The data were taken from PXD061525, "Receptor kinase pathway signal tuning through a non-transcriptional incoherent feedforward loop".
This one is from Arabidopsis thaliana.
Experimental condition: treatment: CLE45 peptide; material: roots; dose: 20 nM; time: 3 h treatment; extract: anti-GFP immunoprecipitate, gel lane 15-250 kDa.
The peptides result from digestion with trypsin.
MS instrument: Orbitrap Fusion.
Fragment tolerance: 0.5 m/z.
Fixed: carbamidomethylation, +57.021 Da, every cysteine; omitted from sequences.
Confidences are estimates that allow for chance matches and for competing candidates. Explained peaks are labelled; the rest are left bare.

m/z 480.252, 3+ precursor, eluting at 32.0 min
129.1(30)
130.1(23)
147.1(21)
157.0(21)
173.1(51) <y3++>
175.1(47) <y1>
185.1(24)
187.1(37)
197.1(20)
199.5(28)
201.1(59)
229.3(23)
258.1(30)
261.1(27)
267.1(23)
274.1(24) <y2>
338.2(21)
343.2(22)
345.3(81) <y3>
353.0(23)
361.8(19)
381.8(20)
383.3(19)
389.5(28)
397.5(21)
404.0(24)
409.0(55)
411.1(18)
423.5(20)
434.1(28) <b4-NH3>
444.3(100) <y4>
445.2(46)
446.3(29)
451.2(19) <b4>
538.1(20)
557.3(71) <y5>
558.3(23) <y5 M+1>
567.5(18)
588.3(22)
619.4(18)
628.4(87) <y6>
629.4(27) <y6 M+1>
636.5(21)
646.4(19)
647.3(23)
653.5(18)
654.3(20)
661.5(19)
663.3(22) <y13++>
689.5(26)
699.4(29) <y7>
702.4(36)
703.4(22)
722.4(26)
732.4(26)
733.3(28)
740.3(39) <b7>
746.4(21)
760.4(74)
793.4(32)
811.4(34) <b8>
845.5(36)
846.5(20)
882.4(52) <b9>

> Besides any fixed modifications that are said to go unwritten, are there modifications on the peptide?
No modifications to list.

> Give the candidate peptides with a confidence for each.
NQHASDSAALVAVR [99%]